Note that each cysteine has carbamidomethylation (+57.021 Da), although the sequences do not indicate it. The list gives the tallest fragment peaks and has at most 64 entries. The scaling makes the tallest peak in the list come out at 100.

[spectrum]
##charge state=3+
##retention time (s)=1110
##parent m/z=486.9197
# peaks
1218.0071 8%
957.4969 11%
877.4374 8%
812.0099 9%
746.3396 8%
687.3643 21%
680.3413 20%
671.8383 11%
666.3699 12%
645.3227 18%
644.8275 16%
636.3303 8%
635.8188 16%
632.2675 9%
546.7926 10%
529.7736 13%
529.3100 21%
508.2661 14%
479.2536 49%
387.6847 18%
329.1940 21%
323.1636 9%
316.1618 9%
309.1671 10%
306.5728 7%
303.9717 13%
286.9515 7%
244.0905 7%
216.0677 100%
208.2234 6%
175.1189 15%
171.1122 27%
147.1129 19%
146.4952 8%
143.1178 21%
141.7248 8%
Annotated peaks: y1 (175.1189), y3 (329.1940), y5 (529.3100), y6 (666.3699), y9 (957.4969), y9^2+ (479.2536), y10^2+ (529.7736), y12^2+ (644.8275), y13^2+ (680.3413), b2 (171.1122), y12-H2O^2+ (635.8188), y13-NH3^2+ (671.8383), a2 (143.1178)
Candidate: VAETTPGHHTVPGR
Match probability: 0.99
Formula: C62H99N21O20
Theoretical neutral mass: 1457.7375 Da
Mass error: -0.2 ppm
Cleavages seen: 8 of 13
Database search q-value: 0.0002
Protein: Pericentriolar material 1 (PCM1, A0A3Q1LX22)
Protein positions: 425-438
Measured neutral mass: 1457.737 Da

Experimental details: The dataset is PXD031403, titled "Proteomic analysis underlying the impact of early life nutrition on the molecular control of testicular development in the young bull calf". Sample organism: Bos taurus. Experimental condition: material: testes parenchyma. The digesting enzyme was trypsin. Spectra were recorded on Q Exactive using HCD fragmentation.